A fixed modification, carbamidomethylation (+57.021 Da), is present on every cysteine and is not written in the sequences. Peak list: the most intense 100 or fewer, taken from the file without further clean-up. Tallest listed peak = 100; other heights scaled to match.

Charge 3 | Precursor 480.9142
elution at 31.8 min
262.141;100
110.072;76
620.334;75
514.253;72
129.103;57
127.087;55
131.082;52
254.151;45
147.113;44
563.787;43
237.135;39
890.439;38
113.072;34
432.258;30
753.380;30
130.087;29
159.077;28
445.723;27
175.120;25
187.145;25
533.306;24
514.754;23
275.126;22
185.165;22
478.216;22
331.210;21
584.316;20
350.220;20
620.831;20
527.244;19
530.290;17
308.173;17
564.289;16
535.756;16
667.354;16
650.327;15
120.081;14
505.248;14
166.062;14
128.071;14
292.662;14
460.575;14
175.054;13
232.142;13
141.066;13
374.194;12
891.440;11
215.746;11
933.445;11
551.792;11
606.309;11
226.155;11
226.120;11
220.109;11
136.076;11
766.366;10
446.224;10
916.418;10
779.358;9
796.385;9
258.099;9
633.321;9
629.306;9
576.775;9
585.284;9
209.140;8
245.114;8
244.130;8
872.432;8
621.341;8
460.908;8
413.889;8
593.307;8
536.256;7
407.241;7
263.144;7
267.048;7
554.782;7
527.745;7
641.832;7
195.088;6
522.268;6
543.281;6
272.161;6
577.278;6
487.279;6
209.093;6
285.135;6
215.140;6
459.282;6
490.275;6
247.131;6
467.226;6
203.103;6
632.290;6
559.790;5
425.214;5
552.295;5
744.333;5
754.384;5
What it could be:
  GTLVHHFK[Carbamyl]TDDK - very low
Peak assignments:
ion	m/z
immonium H	110.072
immonium F	120.081
y1-H2O	129.103
y1-NH3	130.087
a2	131.082
b2-H2O	141.066
y1	147.113
b2	159.077
y2-H2O	244.130
y2-NH3	245.114
b3-H2O	254.151
y2	262.141
y2 isotope	263.144
b3	272.161
internal LVH	350.220
internal VHH	374.194
y7++	467.226
y4	478.216
internal LVHH	487.279
b5-H2O	490.275
y8-NH3++	527.244
y8-NH3++ isotope	527.745
y8++	535.756
y8++ isotope	536.256
y9-NH3++	576.775
y9-NH3++ isotope	577.278
y5-NH3	632.290
y10-NH3++	633.321
y10++	641.832
y6-NH3	779.358
y6	796.385
y7-NH3	916.418
y7	933.445

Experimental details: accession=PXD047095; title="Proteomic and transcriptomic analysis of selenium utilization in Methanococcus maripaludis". Taxon: Methanococcus maripaludis. Experimental condition: strain: JJ (DSM 2067); genome: CP026606; material: cells; medium: McSe medium. Digestion: trypsin. Precursors were fragmented using HCD; instrument: Q Exactive.